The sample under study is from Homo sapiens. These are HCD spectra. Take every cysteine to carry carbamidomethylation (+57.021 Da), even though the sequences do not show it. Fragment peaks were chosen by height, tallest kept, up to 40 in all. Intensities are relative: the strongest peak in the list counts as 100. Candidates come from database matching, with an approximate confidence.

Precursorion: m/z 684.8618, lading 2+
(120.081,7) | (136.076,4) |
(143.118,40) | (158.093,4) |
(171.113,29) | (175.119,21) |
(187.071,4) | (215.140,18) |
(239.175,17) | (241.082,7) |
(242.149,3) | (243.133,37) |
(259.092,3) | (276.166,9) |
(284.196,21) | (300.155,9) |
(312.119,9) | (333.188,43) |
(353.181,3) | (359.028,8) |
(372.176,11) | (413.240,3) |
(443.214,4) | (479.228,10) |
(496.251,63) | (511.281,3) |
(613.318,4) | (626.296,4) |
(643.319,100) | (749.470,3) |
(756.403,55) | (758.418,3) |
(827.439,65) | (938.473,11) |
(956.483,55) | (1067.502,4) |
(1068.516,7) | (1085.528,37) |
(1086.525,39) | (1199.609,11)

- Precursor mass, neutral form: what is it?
  1367.709 Da, from (m/z − 1.00728) × 2.

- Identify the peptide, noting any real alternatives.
  GLLEEALFYGTR
Estimated probability: 99%

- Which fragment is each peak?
  120.081: immonium F
136.076: immonium Y
143.118: a2
158.093: y1-17
171.113: b2
175.119: y1
215.140: internal LE-28
241.082: internal EE-18
243.133: internal LE
259.092: internal EE
276.166: y2
284.196: b3
333.188: y3
372.176: internal LEE
413.240: b4
443.214: internal LEEA
479.228: y4-17
496.251: y4
613.318: b6
626.296: y5-17
643.319: y5
756.403: y6
827.439: y7
938.473: y8-18
956.483: y8
1085.528: y9
1086.525: y9 isotope

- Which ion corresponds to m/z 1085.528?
  m/z 1085.528 corresponds to y9, i.e. the last 9 residues (EEALFYGTR), charge 1+.

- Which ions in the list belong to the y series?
  y1, y2, y3, y4, y5, y6, y7, y8 and y9.

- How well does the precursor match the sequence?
  We calculate m/z 684.8615, so the error is +0.4 ppm.